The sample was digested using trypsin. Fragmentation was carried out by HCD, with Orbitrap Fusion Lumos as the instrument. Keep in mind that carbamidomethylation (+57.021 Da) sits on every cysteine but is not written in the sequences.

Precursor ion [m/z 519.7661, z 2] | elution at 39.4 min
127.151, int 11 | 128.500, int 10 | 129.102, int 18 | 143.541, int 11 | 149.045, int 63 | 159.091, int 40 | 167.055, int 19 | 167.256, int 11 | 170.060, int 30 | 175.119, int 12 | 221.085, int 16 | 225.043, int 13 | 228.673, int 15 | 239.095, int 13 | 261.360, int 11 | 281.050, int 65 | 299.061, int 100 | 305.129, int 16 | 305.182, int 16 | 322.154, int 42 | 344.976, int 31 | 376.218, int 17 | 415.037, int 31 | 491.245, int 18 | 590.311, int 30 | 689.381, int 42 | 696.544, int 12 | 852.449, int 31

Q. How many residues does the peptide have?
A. Length: 9 residues.

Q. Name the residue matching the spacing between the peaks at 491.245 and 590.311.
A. A residue mass of 99.068, that of valine (V), matches the observed gap of 99.066.

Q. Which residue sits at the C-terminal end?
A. K, that is, lysine.

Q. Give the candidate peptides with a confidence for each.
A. WYVVDATGK 0.99

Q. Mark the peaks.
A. 129.102 is y1-H2O, 159.091 is W immonium, 305.182 is y3, 322.154 is a2, 376.218 is y4, 491.245 is y5, 590.311 is y6, 689.381 is y7, 852.449 is y8

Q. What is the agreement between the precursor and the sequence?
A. That is an error of -0.5 ppm, since the calculated m/z is 519.7664.

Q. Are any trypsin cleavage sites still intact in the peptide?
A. Zero missed sites.

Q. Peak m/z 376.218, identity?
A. Peak m/z 376.218 -> y4: the last 4 residues (ATGK), charge 1+.